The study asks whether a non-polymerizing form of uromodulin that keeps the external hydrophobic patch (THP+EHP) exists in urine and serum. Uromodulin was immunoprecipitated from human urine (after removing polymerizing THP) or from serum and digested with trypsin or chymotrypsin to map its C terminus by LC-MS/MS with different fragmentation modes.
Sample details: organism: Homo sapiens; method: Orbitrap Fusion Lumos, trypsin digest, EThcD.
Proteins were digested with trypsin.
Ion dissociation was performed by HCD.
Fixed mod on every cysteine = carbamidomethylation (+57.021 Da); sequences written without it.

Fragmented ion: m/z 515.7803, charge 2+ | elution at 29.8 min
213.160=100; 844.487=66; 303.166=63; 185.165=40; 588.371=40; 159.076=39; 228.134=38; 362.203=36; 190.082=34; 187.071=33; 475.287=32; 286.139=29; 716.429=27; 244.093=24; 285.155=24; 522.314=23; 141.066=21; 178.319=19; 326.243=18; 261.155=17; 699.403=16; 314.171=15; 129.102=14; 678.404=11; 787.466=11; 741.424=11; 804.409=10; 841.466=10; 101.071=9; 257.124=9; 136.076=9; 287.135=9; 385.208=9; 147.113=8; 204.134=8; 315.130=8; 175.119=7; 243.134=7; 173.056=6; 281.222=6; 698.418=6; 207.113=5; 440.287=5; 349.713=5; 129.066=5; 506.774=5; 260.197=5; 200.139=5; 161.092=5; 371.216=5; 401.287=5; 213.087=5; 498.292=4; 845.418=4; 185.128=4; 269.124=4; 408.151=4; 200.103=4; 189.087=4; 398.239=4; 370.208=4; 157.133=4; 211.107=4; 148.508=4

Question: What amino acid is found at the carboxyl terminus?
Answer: Lysine, i.e. K.

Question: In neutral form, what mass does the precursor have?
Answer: 1029.546 Da. Working: subtract the proton mass 1.00728 from the m/z, then multiply by 2.

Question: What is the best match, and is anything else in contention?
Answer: GEGAQLLTGGK, 99%

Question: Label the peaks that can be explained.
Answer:
* 101.071 = imm. Q
* 129.102 = y1-H2O
* 147.113 = y1
* 159.076 = a2
* 187.071 = b2
* 204.134 = y2
* 244.093 = b3
* 257.124 = internal-GAQ
* 261.155 = y3
* 287.135 = a4
* 315.130 = b4
* 349.713 = y7-H2O++
* 362.203 = y4
* 370.208 = internal-GAQL
* 475.287 = y5
* 506.774 = parent-H2O++
* 588.371 = y6
* 698.418 = y7-H2O
* 699.403 = y7-NH3
* 716.429 = y7
* 787.466 = y8
* 844.487 = y9

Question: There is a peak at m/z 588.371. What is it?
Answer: m/z 588.371 represents y6, namely the last 6 residues (LLTGGK), charge 1+.

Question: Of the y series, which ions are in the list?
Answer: y1, y2, y3, y4, y5, y6, y7, y8 and y9.